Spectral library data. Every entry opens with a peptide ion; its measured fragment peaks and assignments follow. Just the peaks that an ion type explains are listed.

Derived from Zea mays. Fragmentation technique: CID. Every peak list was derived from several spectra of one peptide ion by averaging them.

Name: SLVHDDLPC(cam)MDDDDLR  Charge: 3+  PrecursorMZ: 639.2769
```text
* 368.115 -> 42 [internal HDD]
* 403.226 -> 57 [y3]
* 439.214 -> 81 [b8++]
* 440.171 -> 65 [y7++]
* 504.151 -> 52 [internal PC(cam)MD]
* 518.248 -> 67 [y4]
* 519.233 -> 52 [b9++]
* 520.186 -> 59 [y8++]
* 552.271 -> 69 [b5]
* 568.712 -> 436 [y9++]
* 633.272 -> 275 [y5]
* 667.294 -> 410 [b6]
* 730.288 -> 47 [y6-H2O]
* 748.300 -> 800 [y6]
* 752.380 -> 140 [a7]
* 762.366 -> 77 [b7-H2O]
* 780.377 -> 1000 [b7]
* 861.330 -> 39 [y7-H2O]
* 877.431 -> 71 [b8]
* 879.336 -> 521 [y7]
* 1022.349 -> 50 [y8-NH3]
* 1037.455 -> 165 [b9]
* 1039.366 -> 223 [y8]
* 1136.421 -> 61 [y9]
```
Match confidence: 0.99

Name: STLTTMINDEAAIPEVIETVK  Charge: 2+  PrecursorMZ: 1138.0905
```text
* 403.213 -> 45 [b4]
* 476.264 -> 103 [y4]
* 486.247 -> 118 [b5-H2O]
* 504.258 -> 53 [b5]
* 589.347 -> 110 [y5]
* 617.287 -> 188 [b6-H2O]
* 635.297 -> 190 [b6]
* 688.414 -> 50 [y6]
* 720.385 -> 38 [a7]
* 730.369 -> 129 [b7-H2O]
* 748.380 -> 221 [b7]
* 862.423 -> 66 [b8]
* 914.507 -> 1000 [y8]
* 959.435 -> 29 [b9-H2O]
* 977.449 -> 66 [b9]
* 987.494 -> 42 [y18++]
* 1027.592 -> 188 [y9]
* 1098.626 -> 159 [y10]
* 1106.490 -> 63 [b10]
* 1129.072 -> 45 [prec-H2O++]
* 1129.567 -> 105 [prec-NH3++]
* 1169.663 -> 89 [y11]
* 1177.525 -> 67 [b11]
* 1248.564 -> 93 [b12]
* 1298.703 -> 41 [y12]
* 1343.636 -> 46 [b13-H2O]
* 1361.647 -> 130 [b13]
* 1413.732 -> 33 [y13]
* 1527.777 -> 49 [y14]
```
Match confidence: 0.99

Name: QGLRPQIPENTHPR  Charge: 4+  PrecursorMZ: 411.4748
```text
* 227.098 -> 191 [internal PE]
* 272.166 -> 267 [y2]
* 425.703 -> 138 [y7++]
* 438.233 -> 688 [b4-NH3]
* 510.276 -> 269 [y4]
* 552.315 -> 839 [b5]
* 624.308 -> 897 [y5]
* 662.360 -> 135 [b6-H2O]
* 663.349 -> 639 [b6-NH3]
* 680.378 -> 76 [b6]
* 735.344 -> 93 [y6-H2O]
* 753.351 -> 1000 [y6]
* 776.435 -> 144 [b7-NH3]
* 850.405 -> 342 [y7]
```
Match confidence: 0.99